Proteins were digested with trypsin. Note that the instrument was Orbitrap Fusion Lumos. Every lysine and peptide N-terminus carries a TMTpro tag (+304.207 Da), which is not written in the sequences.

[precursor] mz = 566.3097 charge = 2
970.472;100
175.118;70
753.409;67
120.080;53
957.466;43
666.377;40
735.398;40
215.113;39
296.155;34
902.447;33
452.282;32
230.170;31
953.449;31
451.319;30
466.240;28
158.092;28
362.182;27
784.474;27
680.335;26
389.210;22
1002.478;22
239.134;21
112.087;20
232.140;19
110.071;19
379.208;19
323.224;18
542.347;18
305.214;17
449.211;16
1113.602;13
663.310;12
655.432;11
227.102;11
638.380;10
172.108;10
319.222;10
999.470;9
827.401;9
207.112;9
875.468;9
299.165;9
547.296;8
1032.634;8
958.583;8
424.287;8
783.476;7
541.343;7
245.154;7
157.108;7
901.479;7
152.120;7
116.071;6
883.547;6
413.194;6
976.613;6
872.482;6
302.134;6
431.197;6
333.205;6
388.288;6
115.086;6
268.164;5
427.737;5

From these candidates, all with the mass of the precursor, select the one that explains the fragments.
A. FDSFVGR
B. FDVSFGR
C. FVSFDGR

B, sequence FDVSFGR.

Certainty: 90%
Peaks accounted for:
| m/z | ion |
|---|---|
| 112.087 | imm R-NH3 |
| 120.080 | imm F |
| 157.108 | y1-H2O |
| 158.092 | y1-NH3 |
| 175.118 | y1 |
| 215.113 | y2-NH3 |
| 232.140 | y2 |
| 302.134 | int(DVS) |
| 305.214 | cleaved tag |
| 362.182 | y3-NH3 |
| 379.208 | y3 |
| 424.287 | a1 |
| 449.211 | y4-NH3 |
| 452.282 | b1 |
| 466.240 | y4 |
| 547.296 | y5-H2O |
| 638.380 | a3 |
| 663.310 | y6-NH3 |
| 666.377 | b3 |
| 680.335 | y6 |
| 735.398 | b4-H2O |
| 753.409 | b4 |